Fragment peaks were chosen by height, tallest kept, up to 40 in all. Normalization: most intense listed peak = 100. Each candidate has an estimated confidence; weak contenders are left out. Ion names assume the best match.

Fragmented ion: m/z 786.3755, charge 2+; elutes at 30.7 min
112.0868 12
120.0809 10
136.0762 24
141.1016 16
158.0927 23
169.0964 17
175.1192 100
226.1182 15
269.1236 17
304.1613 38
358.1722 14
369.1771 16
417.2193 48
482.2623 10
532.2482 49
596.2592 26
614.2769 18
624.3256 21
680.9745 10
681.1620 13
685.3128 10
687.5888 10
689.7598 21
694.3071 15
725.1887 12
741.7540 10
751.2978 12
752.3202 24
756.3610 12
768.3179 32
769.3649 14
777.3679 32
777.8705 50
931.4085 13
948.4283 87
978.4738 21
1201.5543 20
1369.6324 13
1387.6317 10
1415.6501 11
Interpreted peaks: 175.1192: y1 +R; 948.4283: y11; 169.0964: b2 +PA; 226.1182: b3 +G; 624.3256: b7; 532.2482: b14++; 158.0927: y1-NH3; 931.4085: y11-NH3; 1201.5543: y14-NH3; 141.1016: a2; 777.3679: precursor-H2O++; 777.8705: precursor-NH3++; 269.1236: internal PGGG; 112.0868: imm R-NH3; 136.0762: imm Y
Leading candidate: PAGQGGRPGGGGGGGNYR (85%)
Mods: none; Calculated mass: 1570.7349 Da; Backbone bonds with an ion: 5 of 17; Source protein: Translation initiation factor IF-2 (infB, I7FJV9); Residues: 248-265

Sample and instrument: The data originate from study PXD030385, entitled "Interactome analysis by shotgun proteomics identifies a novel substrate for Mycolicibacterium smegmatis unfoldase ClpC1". Species of origin: Mycolicibacterium smegmatis MC2 155. Sample details: strain: MC2155; treatment: anti-FLAG co-immunoprecipitation. The peptides result from digestion with trypsin. The instrument used was Q Exactive.